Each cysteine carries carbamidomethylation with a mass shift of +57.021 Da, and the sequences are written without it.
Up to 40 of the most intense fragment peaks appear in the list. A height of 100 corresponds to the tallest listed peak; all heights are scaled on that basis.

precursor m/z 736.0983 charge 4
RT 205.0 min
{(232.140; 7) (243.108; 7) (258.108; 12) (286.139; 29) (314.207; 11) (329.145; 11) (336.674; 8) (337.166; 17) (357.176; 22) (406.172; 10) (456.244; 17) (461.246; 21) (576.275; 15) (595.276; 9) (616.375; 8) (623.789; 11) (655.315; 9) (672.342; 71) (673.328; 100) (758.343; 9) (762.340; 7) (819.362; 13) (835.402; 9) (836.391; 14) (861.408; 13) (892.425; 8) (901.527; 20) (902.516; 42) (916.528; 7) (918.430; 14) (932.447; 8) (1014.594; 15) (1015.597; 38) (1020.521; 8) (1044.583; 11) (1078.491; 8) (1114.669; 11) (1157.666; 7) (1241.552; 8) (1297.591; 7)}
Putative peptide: unidentified
Measured neutral mass: 2940.364 Da

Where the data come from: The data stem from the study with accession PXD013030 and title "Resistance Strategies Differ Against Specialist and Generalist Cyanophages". Sample details: organism: Synechococcus; treatment: cyanophage infection. Cleaved with trypsin. Instrument used: Q Exactive. Fragmentation used: HCD.